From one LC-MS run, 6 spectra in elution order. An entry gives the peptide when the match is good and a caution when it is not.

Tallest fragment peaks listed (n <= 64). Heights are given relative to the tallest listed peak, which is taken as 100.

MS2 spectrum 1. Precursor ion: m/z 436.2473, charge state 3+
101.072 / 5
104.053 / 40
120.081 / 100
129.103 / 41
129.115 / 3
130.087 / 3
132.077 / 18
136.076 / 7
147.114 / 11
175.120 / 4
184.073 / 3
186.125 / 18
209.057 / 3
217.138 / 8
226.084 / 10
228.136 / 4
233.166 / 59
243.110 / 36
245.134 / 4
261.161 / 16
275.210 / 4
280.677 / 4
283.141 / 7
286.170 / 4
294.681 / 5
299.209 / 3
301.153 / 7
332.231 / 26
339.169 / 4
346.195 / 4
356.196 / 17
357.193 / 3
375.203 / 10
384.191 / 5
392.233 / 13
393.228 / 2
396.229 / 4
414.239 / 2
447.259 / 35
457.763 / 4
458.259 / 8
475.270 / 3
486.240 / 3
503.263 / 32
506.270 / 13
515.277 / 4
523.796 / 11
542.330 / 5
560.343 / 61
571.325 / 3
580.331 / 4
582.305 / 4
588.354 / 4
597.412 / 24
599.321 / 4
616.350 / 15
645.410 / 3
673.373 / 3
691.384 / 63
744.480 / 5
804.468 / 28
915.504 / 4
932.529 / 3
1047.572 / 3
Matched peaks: y1 (147.114), y2 (275.210), y3 (332.231), y4 (447.259), y5 (560.343), y5^2 (280.677), y6 (691.384), y6^2 (346.195), y7 (804.468), y8 (932.529), y10^2 (580.331), b2 (261.161), b3 (375.203), b4 (503.263), b5 (616.350), y1-H2O (129.103), y1-NH3 (130.087), y5-H2O (542.330), y6-H2O (673.373), y8-NH3 (915.504), y8-H2O^2 (457.763), y8-NH3^2 (458.259), y9-NH3^2 (515.277), y10-H2O^2 (571.325), b3-H2O (357.193), b4-NH3 (486.240), b5-NH3 (599.321), a2 (233.166), a4 (475.270), a5 (588.354), int GK (186.125), int IM-CO (217.138), int IN (228.136), int NQ (243.110), int IM (245.134), int DGK (301.153), int INQ (356.196), int LDGK (414.239), imm. Q (101.072), imm. M (104.053), imm. F (120.081)
Rank 1: FINQIMLDGKK, probability 0.99
Error: +6.6 ppm
Precursor neutral mass: 1305.720 Da

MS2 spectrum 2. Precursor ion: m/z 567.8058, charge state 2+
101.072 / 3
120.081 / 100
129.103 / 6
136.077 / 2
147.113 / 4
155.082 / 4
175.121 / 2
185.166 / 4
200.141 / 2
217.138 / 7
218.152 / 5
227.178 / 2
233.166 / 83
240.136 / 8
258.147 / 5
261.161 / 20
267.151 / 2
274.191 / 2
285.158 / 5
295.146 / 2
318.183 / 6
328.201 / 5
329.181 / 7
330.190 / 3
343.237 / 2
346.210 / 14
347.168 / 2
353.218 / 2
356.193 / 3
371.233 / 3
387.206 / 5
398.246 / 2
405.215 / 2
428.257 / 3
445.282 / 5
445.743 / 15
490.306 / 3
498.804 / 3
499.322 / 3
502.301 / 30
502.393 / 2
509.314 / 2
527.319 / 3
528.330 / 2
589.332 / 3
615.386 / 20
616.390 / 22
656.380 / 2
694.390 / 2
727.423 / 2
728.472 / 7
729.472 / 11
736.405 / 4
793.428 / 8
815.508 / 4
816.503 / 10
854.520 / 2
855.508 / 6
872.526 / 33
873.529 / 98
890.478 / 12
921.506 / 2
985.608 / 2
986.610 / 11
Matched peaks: y1 (175.121), y2 (274.191), y4 (502.301), y5 (589.332), y6 (736.405), y7 (793.428), y8 (890.478), y8^2 (445.743), a2 (217.138), imm. F (120.081)
Rank 1: MLPGFSVEVR, probability 0.99
Error: +5.9 ppm
Precursor neutral mass: 1133.597 Da
Another precursor seems to contribute: FLGSLLGVQAK, charge 2, m/z 566.84; its peaks: y1 (147.113), y2 (218.152), b2 (261.161), b3 (318.183), y3 (346.210), b4 (405.215), y4 (445.282), y6 (615.386), y7 (728.472), y8 (815.508), y9 (872.526), y10 (985.608)

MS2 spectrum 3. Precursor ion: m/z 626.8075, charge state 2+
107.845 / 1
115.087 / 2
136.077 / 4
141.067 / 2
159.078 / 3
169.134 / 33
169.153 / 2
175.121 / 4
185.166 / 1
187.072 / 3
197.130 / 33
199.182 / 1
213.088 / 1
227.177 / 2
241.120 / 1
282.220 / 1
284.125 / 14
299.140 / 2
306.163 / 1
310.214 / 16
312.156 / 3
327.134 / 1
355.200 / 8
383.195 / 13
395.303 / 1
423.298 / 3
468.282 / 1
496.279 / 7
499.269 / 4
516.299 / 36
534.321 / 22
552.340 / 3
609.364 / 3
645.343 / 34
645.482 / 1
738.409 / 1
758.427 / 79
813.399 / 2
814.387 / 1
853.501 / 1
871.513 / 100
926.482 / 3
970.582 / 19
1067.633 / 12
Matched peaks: y1 (175.121), y6 (813.399), y7 (926.482), b2 (327.134), a2 (299.140), imm. Y (136.077)
Rank 1: YYIEQYFAR, probability 0.90
Error: +6.4 ppm
Precursor neutral mass: 1251.600 Da
Another precursor seems to contribute: ADPVILEPIMR, charge 2, m/z 627.35; its peaks: b2 (187.072), b3 (284.125), b4 (383.195), b5 (496.279), y4 (516.299), b6 (609.364), y5 (645.343), b7 (738.409), y6 (758.427), y7 (871.513), y8 (970.582), y9 (1067.633)

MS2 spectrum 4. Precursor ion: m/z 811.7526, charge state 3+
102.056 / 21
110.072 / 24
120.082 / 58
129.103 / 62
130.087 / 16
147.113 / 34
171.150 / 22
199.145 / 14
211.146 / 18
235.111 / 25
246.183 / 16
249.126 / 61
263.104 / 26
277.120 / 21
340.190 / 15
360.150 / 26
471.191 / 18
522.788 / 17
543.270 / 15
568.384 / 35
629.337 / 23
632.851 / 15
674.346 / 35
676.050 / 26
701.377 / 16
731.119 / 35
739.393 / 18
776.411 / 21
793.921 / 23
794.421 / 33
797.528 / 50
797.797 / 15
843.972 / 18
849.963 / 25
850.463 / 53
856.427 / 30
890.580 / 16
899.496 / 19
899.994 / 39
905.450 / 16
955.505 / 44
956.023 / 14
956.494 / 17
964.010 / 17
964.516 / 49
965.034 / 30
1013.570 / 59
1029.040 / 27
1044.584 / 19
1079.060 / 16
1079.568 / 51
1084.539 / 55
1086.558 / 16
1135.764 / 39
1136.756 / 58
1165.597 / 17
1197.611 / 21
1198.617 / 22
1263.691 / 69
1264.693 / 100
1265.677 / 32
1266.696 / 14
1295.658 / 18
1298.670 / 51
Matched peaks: y6 (739.393), y12 (1263.691), y16^2 (849.963), y17^2 (899.496), y18^2 (964.010), y20^2 (1079.060), b2 (277.120), y18-NH3^2 (955.505), a1 (102.056), a2 (249.126), imm. H (110.072), imm. F (120.082), y17^2 M+1 (899.994), y12 M+1 (1264.693)
Rank 1: EFTEEVINAHPGLSAVQFAFAR, probability 0.90
Error: +9.7 ppm
Precursor neutral mass: 2432.236 Da

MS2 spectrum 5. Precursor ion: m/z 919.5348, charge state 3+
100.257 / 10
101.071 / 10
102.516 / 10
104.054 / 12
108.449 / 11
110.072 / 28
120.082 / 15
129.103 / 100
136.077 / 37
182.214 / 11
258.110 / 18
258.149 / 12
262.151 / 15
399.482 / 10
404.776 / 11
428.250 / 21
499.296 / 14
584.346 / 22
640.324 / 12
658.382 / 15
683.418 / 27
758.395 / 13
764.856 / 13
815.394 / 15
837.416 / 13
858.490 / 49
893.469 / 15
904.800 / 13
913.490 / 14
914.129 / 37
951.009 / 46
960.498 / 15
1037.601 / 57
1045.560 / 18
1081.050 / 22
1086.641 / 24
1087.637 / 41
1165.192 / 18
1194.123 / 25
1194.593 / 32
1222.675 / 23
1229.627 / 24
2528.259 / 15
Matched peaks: y8 (658.382), y10 (858.490), y23^2 (1037.601), y27^2 (1222.675), b4 (428.250), b6 (584.346), b7 (683.418), y1-H2O (129.103), y3-NH3 (258.149), imm. H (110.072)
Rank 1: ALKDGVVPLVLGGDHSIGIGSLAGIAAAGK, probability 0.60
Precursor neutral mass: 2755.583 Da

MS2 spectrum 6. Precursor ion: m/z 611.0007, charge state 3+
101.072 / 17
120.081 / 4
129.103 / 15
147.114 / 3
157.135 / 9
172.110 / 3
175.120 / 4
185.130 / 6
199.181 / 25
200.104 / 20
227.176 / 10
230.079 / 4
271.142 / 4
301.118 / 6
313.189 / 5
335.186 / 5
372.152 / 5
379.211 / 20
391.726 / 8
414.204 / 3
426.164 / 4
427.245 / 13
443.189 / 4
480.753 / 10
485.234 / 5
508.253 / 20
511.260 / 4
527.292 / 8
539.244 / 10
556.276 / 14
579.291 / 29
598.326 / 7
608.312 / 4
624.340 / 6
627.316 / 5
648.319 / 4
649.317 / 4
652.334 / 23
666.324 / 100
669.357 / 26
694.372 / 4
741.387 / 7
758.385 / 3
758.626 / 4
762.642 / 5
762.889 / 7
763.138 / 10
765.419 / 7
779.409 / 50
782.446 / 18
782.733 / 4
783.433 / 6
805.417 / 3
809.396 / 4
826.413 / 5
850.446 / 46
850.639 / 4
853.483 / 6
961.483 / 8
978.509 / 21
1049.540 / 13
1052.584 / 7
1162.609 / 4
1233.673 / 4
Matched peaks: y1 (175.120), y3 (379.211), y4 (508.253), y5 (579.291), y6 (666.324), y7 (779.409), y8 (850.446), y9 (978.509), y10 (1049.540), y12 (1233.673), b2 (227.176), b5 (527.292), b6 (598.326), b7 (669.357), b8 (782.446), b9 (853.483), b11 (1052.584), y6-H2O (648.319), y9-NH3 (961.483), y9-H2O^2 (480.753), b7-NH3 (652.334), b8-NH3 (765.419), a2 (199.181), int AL-CO (157.135), int AQ-CO (172.110), int AL (185.130), int AQ (200.104), int DN (230.079), int AQA (271.142), int DNA (301.118), int LAQ (313.189), int DNAA (372.152), imm. Q (101.072), imm. F (120.081)
Rank 1: IIDNAAALAQALSAEGFR, probability 0.99
Error: +9.1 ppm
Precursor neutral mass: 1829.980 Da

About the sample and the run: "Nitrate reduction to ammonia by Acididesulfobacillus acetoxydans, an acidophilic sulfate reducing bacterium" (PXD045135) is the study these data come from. The sample originates from Acididesulfobacillus acetoxydans. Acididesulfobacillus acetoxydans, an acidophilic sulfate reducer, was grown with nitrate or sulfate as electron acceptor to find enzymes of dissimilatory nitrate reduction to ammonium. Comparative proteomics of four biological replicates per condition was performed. Recorded for this sample: strain: DSM 29876; material: cells; medium: anoxic basal medium with glycerol and yeast extract; time: mid-exponential phase; treatment: nitrate as electron acceptor (20 mM nitrate). Cleaved with trypsin. How were the spectra acquired? On Orbitrap Exploris 480, using HCD.